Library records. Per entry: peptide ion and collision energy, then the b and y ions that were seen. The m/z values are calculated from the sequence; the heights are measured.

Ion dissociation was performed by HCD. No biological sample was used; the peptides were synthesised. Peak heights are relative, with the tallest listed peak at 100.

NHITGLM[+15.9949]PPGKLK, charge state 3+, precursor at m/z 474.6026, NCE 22
147.113 2 y1
252.109 11 b2
260.197 1 y2
318.677 8 b6++
320.213 29 y6++
365.193 6 b3
392.195 38 b7++
393.731 11 y7++
440.721 1 b8++
445.313 2 y4
466.241 3 b4
478.784 2 y9++
523.262 8 b5
529.307 7 y10++
542.366 14 y5
585.849 12 y11++
636.346 65 b6
638.348 4 b12++
639.419 100 y6
783.382 13 b7
786.454 3 y7

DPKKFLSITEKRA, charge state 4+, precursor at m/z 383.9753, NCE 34
187.629 3 y3++
213.087 3 b2
246.156 17 y2
252.150 1 y4++
302.674 31 y5++
341.182 2 b3
355.541 2 y9+++
359.216 16 y6++
374.251 63 y3
398.240 4 y10+++
402.732 54 y7++
440.938 16 y11+++
459.274 28 y8++
473.289 8 y12+++
503.294 46 y4
532.809 12 y9++
596.856 15 y10++
604.341 100 y5
616.345 2 b5
660.904 4 y11++
717.425 12 y6
804.457 21 y7
917.541 3 y8
1064.610 3 y9

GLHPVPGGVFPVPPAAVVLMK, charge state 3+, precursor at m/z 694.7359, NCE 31
147.113 5 y1
171.113 3 b2
278.153 2 y2
308.172 7 b3
358.198 2 b8++
391.237 2 y3
405.224 4 b4
407.732 4 b9++
414.754 28 y8++
463.281 100 y9++
481.266 11 b10++
490.306 3 y4
504.293 13 b5
512.815 2 y10++
529.793 16 b11++
561.341 2 y11++
579.327 2 b12++
589.374 2 y5
601.346 7 b6
634.875 3 y12++
660.411 5 y6
715.389 11 b8
731.448 5 y7
814.457 45 b9
828.501 45 y8
925.554 68 y9
961.525 43 b10
1024.622 17 y10
1058.578 13 b11
1121.675 15 y11
1157.647 13 b12
1254.699 3 b13

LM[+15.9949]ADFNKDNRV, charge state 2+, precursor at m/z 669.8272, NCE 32
261.127 21 b2
332.164 7 b3
388.230 81 y3
446.735 13 y7++
447.191 8 b4
503.257 28 y4
504.249 15 y8++
539.767 26 y9++
613.285 35 y10++
631.352 16 y5
745.395 30 y6
892.464 51 y7
951.424 10 b8
1007.490 45 y8
1078.528 100 y9

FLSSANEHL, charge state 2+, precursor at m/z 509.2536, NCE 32
132.102 4 y1
261.160 21 b2
269.161 33 y2
348.192 4 b3
398.203 4 y3
512.246 7 y4
583.283 9 y5
670.315 15 y6
757.348 100 y7
870.432 10 y8